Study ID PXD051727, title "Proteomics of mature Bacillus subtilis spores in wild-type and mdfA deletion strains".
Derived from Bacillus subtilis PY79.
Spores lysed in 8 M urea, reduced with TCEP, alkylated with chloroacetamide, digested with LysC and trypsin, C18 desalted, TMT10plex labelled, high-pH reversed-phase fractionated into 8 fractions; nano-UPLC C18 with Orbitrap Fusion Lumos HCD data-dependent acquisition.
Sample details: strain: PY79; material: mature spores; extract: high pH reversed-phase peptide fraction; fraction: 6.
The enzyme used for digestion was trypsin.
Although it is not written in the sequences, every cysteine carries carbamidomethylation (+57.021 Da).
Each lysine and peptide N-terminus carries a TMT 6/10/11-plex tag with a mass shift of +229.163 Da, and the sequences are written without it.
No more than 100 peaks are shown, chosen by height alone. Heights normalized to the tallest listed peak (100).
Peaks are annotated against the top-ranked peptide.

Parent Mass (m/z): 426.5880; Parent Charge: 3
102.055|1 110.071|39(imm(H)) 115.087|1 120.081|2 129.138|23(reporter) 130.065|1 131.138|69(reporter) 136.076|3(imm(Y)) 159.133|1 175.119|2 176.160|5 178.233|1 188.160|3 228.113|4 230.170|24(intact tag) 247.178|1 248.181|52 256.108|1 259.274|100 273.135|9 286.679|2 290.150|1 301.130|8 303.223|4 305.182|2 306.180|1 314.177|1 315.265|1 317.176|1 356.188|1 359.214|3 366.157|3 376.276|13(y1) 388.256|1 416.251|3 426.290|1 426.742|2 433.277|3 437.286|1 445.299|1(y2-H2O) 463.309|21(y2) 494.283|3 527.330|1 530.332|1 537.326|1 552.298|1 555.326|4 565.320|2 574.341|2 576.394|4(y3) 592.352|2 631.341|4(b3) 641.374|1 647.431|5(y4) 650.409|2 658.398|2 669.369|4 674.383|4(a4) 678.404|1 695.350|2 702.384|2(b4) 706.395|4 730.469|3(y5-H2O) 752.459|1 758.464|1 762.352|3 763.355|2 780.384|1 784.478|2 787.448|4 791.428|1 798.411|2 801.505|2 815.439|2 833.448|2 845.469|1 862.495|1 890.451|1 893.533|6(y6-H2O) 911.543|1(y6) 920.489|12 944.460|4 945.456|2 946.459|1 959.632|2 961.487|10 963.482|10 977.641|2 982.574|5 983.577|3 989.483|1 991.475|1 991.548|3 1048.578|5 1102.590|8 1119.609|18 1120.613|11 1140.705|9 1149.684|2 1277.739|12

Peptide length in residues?
7 residues.

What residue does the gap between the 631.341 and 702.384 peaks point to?
Difference 71.043, in line with alanine (A) (residue mass 71.037).

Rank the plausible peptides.
HYTALSK
Match probability: 0.90
Close rivals: nothing close

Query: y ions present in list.
y1, y2, y3, y4 and y6.

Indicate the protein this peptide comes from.
Probable glycine dehydrogenase (decarboxylating) subunit 2 (gcvPB, P54377), residues 59 to 65.

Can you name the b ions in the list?
b3 and b4.